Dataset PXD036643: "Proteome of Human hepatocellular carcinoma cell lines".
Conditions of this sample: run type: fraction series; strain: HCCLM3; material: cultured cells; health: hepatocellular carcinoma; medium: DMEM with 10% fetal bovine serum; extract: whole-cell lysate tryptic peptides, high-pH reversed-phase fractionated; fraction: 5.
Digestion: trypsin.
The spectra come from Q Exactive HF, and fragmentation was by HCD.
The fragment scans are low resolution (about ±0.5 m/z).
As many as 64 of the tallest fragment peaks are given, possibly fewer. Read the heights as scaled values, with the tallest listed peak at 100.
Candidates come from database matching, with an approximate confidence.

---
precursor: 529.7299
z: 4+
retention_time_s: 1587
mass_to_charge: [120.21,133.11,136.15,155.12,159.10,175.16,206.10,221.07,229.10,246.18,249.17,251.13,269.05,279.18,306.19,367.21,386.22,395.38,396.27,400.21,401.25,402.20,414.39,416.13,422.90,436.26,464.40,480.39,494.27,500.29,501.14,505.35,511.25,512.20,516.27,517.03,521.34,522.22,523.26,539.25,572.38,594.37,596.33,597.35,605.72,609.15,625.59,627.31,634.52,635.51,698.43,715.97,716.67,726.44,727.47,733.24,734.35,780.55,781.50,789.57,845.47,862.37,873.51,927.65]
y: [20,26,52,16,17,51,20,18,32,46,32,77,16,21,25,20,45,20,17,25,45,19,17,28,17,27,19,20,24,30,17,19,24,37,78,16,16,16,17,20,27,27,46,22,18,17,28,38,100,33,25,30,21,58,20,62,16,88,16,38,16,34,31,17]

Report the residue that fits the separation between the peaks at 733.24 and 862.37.
Gap 129.13: glutamate (E), residue mass 129.04.

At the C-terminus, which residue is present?
R, arginine.

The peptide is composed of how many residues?
16 residues long.

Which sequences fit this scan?
C(cam)LQHFYGPNHEHC(cam)FNR (0.99)

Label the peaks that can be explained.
[(175.16, "y_1"), (436.26, "y_3"), (596.33, "y_4"), (733.24, "y_5"), (367.21, "y_5++"), (862.37, "y_6"), (500.29, "y_7++"), (605.72, "y_9++"), (634.52, "y_10++"), (715.97, "y_11++"), (789.57, "y_12++"), (539.25, "b_4"), (522.22, "b_4-NH3"), (133.11, "a_1"), (246.18, "a_2"), (511.25, "a_4"), (120.21, "Imm-F"), (136.15, "Imm-Y"), (597.35, "y_4 M+1"), (734.35, "y_5 M+1")]